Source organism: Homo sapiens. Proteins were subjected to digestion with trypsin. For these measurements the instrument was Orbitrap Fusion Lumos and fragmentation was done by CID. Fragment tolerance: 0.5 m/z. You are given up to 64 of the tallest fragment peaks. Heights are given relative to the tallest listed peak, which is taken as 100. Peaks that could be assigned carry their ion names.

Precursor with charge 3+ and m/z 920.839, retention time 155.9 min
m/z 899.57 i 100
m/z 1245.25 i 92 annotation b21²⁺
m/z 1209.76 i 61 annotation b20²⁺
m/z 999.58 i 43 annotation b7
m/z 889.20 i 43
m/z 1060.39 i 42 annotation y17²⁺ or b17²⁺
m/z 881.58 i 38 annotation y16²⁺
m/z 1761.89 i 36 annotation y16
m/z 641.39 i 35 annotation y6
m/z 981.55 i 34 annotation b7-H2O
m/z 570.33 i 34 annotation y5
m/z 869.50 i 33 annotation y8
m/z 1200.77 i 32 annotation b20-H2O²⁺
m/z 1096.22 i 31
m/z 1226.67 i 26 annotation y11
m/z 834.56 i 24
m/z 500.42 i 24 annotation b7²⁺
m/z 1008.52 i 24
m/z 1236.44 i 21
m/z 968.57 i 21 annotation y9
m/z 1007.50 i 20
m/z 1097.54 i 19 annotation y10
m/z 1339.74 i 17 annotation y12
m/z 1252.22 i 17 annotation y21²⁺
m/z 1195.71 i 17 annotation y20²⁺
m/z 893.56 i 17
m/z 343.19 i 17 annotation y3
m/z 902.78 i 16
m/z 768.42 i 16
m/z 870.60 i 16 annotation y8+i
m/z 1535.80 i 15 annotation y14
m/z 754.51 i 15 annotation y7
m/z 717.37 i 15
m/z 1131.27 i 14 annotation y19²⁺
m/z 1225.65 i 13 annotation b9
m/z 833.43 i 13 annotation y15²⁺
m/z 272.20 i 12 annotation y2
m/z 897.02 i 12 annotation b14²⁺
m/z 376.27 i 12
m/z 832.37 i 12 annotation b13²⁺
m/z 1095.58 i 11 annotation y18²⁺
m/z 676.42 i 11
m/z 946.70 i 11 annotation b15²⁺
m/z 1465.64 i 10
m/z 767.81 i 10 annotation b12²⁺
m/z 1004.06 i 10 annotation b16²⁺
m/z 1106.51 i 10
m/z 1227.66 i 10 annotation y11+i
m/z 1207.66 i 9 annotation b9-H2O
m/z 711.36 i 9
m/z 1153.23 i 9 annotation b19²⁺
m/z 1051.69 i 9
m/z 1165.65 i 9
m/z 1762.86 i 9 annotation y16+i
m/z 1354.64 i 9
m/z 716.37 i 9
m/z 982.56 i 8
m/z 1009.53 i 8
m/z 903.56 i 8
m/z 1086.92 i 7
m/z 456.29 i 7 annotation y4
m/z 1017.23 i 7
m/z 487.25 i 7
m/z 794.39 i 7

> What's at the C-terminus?
R, arginine.

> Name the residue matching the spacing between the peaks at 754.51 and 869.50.
Gap: 114.99 | Match: aspartate (D) | Residue mass: 115.03

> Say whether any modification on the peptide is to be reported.
Yes, the following: a TMT 6/10/11-plex tag on K7.

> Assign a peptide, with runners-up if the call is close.
EQLEAAK(tmt)PEPVIEEVDLANLAPR (prob. 99%)

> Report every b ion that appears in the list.
b7, b9, b12, b13, b14, b15, b16, b19, b20 and b21.

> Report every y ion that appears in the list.
y2, y3, y4, y5, y6, y7, y8, y9, y10, y11, y12, y14, y15, y16, y18, y19, y20 and y21.